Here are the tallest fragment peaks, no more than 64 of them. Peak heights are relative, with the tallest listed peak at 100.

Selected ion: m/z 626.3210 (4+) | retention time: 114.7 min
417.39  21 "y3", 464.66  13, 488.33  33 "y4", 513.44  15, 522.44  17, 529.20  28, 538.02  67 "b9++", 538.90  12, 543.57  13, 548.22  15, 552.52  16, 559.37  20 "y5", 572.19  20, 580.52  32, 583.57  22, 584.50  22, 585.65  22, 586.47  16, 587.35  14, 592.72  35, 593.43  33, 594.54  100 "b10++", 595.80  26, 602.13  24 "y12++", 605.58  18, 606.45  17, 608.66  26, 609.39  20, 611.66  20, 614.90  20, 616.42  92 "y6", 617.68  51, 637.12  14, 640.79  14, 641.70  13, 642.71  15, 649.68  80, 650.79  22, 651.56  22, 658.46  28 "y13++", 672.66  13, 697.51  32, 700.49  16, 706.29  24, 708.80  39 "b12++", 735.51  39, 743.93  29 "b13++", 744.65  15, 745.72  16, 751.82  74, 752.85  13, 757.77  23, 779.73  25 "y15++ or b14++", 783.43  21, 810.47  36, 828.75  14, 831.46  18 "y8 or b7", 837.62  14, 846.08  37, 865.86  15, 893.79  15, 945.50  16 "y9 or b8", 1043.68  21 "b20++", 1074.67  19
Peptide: TMEERLANEILDAANNTGAAVK(carb)K (confidence 0.85); else TMEERLANEILDAANNTGAAVKK(carb) (confidence 0.05)
The fragments leave the site open.
Calculated mass: 2501.2544 Da; Error: +0.2 ppm; Share of listed intensity explained: 31%; Bonds covered: 9 of 22; Protein match: Small ribosomal subunit protein uS7 (rpsG, P21469); Position in protein: 115-137; Neutral mass: 2501.255 Da; Stretches of unproven order: T1-E9, A14-T17, V21-K23

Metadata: Organism(s): Bacillus subtilis subsp. subtilis str. 168. Conditions of this sample: strain: 168 trp+; material: cells; extract: Lys-C digest; method: LTQ Orbitrap Elite, CID. Spectra were acquired by CID fragmentation. Expect fragment mass errors of up to 0.5 m/z.